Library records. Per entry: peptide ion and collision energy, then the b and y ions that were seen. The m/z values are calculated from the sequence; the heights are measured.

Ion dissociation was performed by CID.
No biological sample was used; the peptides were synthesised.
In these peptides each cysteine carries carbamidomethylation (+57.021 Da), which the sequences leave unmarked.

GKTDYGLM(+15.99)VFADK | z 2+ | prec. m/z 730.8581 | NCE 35
[
262.140	6.4 = y2
287.171	4.9 = b3
333.177	12.0 = y3
368.187	0.9 = b7(2+)
402.198	35.4 = b4
420.220	0.3 = y7(2+)
448.731	0.1 = y8(2+)
480.245	18.0 = y4
491.239	1.0 = b9(2+)
530.263	13.3 = y9(2+)
565.262	18.3 = b5
579.314	16.4 = y5
587.776	7.9 = y10(2+)
600.292	2.6 = b11(2+)
622.283	8.1 = b6
638.300	4.1 = y11(2+)
657.805	6.0 = b12(2+)
702.347	6.5 = y12(2+)
726.349	0.2 = y6
735.367	3.3 = b7
839.433	13.6 = y7
882.403	5.8 = b8
896.455	47.6 = y8
981.471	14.8 = b9
1059.518	100.0 = y9
1128.539	17.1 = b10
1174.545	30.7 = y10
1199.577	15.9 = b11
1275.593	56.1 = y11
1314.604	23.0 = b12
]

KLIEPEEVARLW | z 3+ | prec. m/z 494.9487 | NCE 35
[
205.097	14.9 = y1
242.186	1.4 = b2
273.163	2.3 = y4(2+)
291.186	2.1 = b5(2+)
318.181	12.5 = y2
322.698	31.0 = y5(2+)
355.270	27.1 = b3
355.708	27.1 = b6(2+)
387.219	14.4 = y6(2+)
420.229	29.8 = b7(2+)
451.740	1.4 = y7(2+)
469.763	56.9 = b8(2+)
474.282	24.0 = y3
484.313	30.1 = b4
500.267	0.7 = y8(2+)
505.282	4.4 = b9(2+)
545.319	100.0 = y4
564.788	8.4 = y9(2+)
581.366	2.2 = b5
583.332	14.5 = b10(2+)
621.330	1.8 = y10(2+)
639.874	55.7 = b11(2+)
644.388	37.8 = y5
677.872	1.9 = y11(2+)
710.408	25.0 = b6
773.430	17.6 = y6
839.451	36.1 = b7
902.473	0.7 = y7
938.519	1.4 = b8
999.526	4.9 = y8
1009.556	0.1 = b9
1128.568	2.2 = y9
1241.652	2.6 = y10
1354.737	1.3 = y11
]

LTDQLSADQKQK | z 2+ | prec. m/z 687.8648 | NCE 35
[
215.139	1.9 = b2
275.171	3.1 = y2
330.166	1.6 = b3
359.198	8.4 = y6(2+)
403.266	3.7 = y3
458.225	8.0 = b4
459.256	2.3 = y8(2+)
523.285	6.6 = y9(2+)
531.325	22.7 = y4
571.309	9.9 = b5
580.799	21.3 = y10(2+)
614.812	1.4 = b11(2+)
631.323	12.6 = y11(2+)
646.352	10.6 = y5
658.341	11.9 = b6
717.389	100.0 = y6
729.378	1.9 = b7
804.421	53.4 = y7
844.405	10.9 = b8
917.505	17.2 = y8
972.463	2.2 = b9
1045.564	2.5 = y9
1100.558	3.3 = b10
1160.591	4.6 = y10
1228.617	7.5 = b11
1261.638	0.3 = y11
]

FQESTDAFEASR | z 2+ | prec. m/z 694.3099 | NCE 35
[
262.151	4.2 = y2
276.134	28.9 = b2
333.188	8.1 = y3
398.185	0.1 = y7(2+)
405.177	15.2 = b3
448.709	0.1 = y8(2+)
462.231	19.4 = y4
492.209	4.7 = b4
492.225	4.7 = y9(2+)
556.746	0.6 = y10(2+)
593.257	3.5 = b5
609.299	24.0 = y5
620.776	6.2 = y11(2+)
680.336	16.2 = y6
708.284	4.4 = b6
779.321	11.5 = b7
795.363	23.5 = y7
896.411	19.6 = y8
926.389	7.9 = b8
983.443	45.4 = y9
1055.432	6.5 = b9
1112.485	100.0 = y10
1126.469	4.2 = b10
1213.501	2.5 = b11
]

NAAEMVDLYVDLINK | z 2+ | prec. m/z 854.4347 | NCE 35
[
257.124	2.5 = b3
261.156	9.7 = y2
374.240	16.0 = y3
386.167	11.9 = b4
487.324	21.2 = y4
489.287	1.3 = y8(2+)
517.208	17.6 = b5
596.335	1.1 = y10(2+)
602.351	61.5 = y5
616.276	32.0 = b6
701.419	61.8 = y6
726.376	4.1 = y12(2+)
731.303	16.0 = b7
761.895	11.9 = y13(2+)
797.413	7.6 = y14(2+)
844.387	36.2 = b8
864.483	66.7 = y7
977.567	28.3 = y8
1007.450	34.5 = b9
1092.594	100.0 = y9
1106.519	36.6 = b10
1191.662	49.0 = y10
1221.546	17.1 = b11
1322.702	41.1 = y11
1334.630	18.2 = b12
1447.714	27.3 = b13
1451.745	23.3 = y12
1522.782	9.8 = y13
1561.757	8.6 = b14
]

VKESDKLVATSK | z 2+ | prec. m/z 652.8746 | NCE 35
[
228.171	13.1 = b2
234.145	9.2 = y2
335.193	12.2 = y3
344.187	0.6 = b6(2+)
357.213	16.4 = b3
406.230	25.6 = y4
431.256	0.4 = y8(2+)
444.245	3.1 = b4
450.263	0.7 = b8(2+)
474.772	1.3 = y9(2+)
485.782	1.0 = b9(2+)
505.298	18.3 = y5
536.306	2.6 = b10(2+)
539.293	29.3 = y10(2+)
559.272	35.9 = b5
579.822	2.5 = b11(2+)
603.340	70.8 = y11(2+)
618.382	20.5 = y6
687.367	10.2 = b6
746.477	52.7 = y7
800.451	11.6 = b7
861.504	13.8 = y8
899.520	31.6 = b8
948.536	50.8 = y9
970.557	17.5 = b9
1071.604	20.6 = b10
1077.579	100.0 = y10
1158.636	10.7 = b11
1205.674	1.0 = y11
]

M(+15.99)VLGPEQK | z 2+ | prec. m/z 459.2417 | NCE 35
[
147.113	1.9 = y1
247.111	37.5 = b2
251.137	0.8 = y4(2+)
275.171	5.7 = y2
279.648	0.2 = y5(2+)
336.190	3.2 = y6(2+)
360.195	56.8 = b3
385.724	0.2 = y7(2+)
417.217	6.4 = b4
501.267	13.4 = y4
514.269	0.3 = b5
558.288	91.7 = y5
643.312	7.3 = b6
671.372	100.0 = y6
770.441	3.1 = y7
771.371	6.8 = b7
]

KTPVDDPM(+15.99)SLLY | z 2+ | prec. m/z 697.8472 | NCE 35
[
230.150	0.9 = b2
295.165	8.3 = y2
377.193	0.1 = b7(2+)
408.249	1.1 = y3
426.271	1.4 = b4
450.710	0.1 = b8(2+)
494.226	1.6 = b9(2+)
495.281	0.6 = y4
550.768	15.6 = b10(2+)
607.310	100.0 = b11(2+)
642.317	0.1 = y5
656.325	5.5 = b6
739.370	5.1 = y6
753.378	0.2 = b7
854.396	1.9 = y7
900.413	1.4 = b8
969.423	2.1 = y8
987.445	1.7 = b9
1068.492	0.7 = y9
1100.529	19.9 = b10
1165.545	4.5 = y10
1213.613	3.5 = b11
1266.592	0.1 = y11
]

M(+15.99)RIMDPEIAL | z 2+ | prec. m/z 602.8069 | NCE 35
[
203.139	4.7 = y2
304.144	0.1 = b2
316.223	1.2 = y3
332.151	0.2 = b5(2+)
417.228	0.3 = b3
445.199	1.5 = b7(2+)
445.266	1.5 = y4
501.741	29.4 = b8(2+)
529.289	0.6 = y9(2+)
537.260	100.0 = b9(2+)
542.318	4.8 = y5
548.268	2.1 = b4
657.345	1.3 = y6
663.295	5.2 = b5
760.348	0.5 = b6
788.386	0.3 = y7
889.391	5.5 = b7
901.470	0.2 = y8
1002.475	15.8 = b8
1057.571	0.9 = y9
1073.512	2.4 = b9
]